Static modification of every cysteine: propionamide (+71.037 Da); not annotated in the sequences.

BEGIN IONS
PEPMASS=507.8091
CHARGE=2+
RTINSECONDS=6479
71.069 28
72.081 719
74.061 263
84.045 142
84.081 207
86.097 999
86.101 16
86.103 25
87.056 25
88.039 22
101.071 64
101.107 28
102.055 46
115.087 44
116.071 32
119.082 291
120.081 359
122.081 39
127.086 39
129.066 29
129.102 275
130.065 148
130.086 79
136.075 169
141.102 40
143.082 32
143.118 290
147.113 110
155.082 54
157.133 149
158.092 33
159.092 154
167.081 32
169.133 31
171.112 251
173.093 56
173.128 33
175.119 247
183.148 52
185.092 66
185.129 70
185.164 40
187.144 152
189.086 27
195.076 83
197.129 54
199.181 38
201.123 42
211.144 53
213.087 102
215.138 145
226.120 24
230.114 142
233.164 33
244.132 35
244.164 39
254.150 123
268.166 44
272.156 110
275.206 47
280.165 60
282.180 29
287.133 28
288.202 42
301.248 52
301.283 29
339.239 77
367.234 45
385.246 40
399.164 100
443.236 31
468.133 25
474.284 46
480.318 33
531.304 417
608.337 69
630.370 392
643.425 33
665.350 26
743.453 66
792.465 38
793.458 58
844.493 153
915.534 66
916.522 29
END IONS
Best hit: VATLVGWLR (99%)
Modifications: none | Molecular formula: C48H79N13O11 | Precursor error: +1.4 ppm | Source protein: Small-subunit processome Utp12 domain-containing protein (PANT1444_LOCUS10133, A0A7S0EMZ1) | Protein positions: 90-98
Labelled peaks:
* 72.081 = imm. V
* 74.061 = imm. T
* 86.097 = imm. L/I
* 143.118 = a2
* 155.082 = int(AT-H2O)
* 158.092 = y1-NH3
* 159.092 = imm. W
* 171.112 = b2
* 173.093 = int(AT)
* 175.119 = y1
* 187.144 = int(TL-CO)
* 197.129 = int(TL-H2O)
* 215.138 = int(TL)
* 244.164 = a3
* 254.150 = b3-H2O
* 272.156 = b3
* 288.202 = y2
* 367.234 = b4-H2O
* 385.246 = b4
* 474.284 = y3
* 531.304 = y4
* 630.370 = y5
* 743.453 = y6
* 844.493 = y7
* 915.534 = y8

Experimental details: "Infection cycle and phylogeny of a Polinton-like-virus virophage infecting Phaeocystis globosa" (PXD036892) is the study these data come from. Experimental condition: method: Q Exactive HF. For digestion, trypsin was used. The data were collected using HCD fragmentation.